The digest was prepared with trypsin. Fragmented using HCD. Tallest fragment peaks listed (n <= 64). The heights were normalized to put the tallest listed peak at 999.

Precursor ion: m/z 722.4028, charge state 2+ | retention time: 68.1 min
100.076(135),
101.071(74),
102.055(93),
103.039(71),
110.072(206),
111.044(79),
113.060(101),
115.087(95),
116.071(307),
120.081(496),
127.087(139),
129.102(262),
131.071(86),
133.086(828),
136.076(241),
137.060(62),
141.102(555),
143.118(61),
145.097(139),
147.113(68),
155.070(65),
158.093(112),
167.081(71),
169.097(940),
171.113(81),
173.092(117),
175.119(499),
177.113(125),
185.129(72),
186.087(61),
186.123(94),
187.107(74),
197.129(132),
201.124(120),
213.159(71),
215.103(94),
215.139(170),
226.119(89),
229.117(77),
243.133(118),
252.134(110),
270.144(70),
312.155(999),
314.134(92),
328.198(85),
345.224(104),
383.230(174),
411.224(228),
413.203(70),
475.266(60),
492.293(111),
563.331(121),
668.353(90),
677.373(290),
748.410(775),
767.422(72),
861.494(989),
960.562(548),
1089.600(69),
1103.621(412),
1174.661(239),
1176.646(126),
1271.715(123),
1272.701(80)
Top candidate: ATPAE(me)VLANAFGLR - good, 90%
Modified residues: methylation on E5 | Molecular formula: C65H106N18O19 | Precursor error: +2.0 ppm | Share of listed intensity explained: 68%
Peak identities: int PAE(me) 312.16; y8 861.49; int PA 169.10; y7 748.41; int PA-CO 141.10; y9 960.56; y1 175.12; imm F 120.08; y10 1103.62; y6 677.37; y11 1174.66; int PAE(me)V 411.22; int E(me)V-CO 215.14; a2 145.10; y12 1271.72; y5 563.33; int E(me)V 243.13; b2 173.09; y1-NH3 158.09; y4 492.29; b3-H2O 252.13; y3 345.22; int AE(me) 215.10; y3-NH3 328.20; int GL 171.11; int AE(me)-CO 187.11; int LA 185.13; int VL 213.16; int TPAE(me) 413.20; b3 270.14; int GL-CO 143.12; int AN 186.09; y4-NH3 475.27